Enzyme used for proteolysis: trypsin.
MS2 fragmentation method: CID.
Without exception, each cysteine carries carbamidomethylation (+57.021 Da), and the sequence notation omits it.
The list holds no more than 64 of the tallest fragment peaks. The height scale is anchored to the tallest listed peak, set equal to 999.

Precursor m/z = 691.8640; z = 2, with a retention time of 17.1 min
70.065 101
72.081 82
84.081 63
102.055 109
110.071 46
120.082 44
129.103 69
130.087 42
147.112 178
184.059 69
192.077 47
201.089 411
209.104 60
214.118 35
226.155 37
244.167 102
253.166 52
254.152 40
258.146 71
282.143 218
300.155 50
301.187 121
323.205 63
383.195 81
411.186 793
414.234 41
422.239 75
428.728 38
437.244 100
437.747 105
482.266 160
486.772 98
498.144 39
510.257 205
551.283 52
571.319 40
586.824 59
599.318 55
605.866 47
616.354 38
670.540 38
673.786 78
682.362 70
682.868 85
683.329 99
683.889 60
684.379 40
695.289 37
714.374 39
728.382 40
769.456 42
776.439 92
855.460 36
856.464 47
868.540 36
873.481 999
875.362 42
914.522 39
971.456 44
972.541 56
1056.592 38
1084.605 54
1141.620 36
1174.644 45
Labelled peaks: 147.112 (y1 +K), 422.239 (y3 +FQ), 551.283 (y4 +E), 776.439 (y6 +PK), 873.481 (y7 +P), 437.244 (y7^2), 972.541 (y8 +V), 486.772 (y8^2), 586.824 (y10^2 +AE), 282.143 (b3 +(-17.03)-QVA), 411.186 (b4 +E), 510.257 (b5 +V), 129.103 (y1-H2O), 130.087 (y1-NH3), 258.146 (y2-NH3), 855.460 (y7-H2O), 856.464 (y7-NH3), 428.728 (y7-NH3^2), 254.152 (a3), 383.195 (a4), 682.868 (precursor-H2O^2), 226.155 (int. PK), 300.155 (int. VAE), 323.205 (int. PPK), 599.318 (int. PPKEF), 70.065 (immonium P), 72.081 (immonium V), 84.081 (immonium K-NH3), 102.055 (immonium E), 120.082 (immonium F), 437.747 (y7^2 13C)
Putative IDs:
#1 (-17.03)-QVAEVPPKEFQK, probability 0.99
Modified residues: cyclisation to pyroglutamate on the N-terminus | Chemical formula: C64H99N15O19 | Theoretical neutral mass: 1381.7242 Da | Mass error: -7.7 ppm | Bonds covered: 8 of 11 | Neutral mass: 1381.713 Da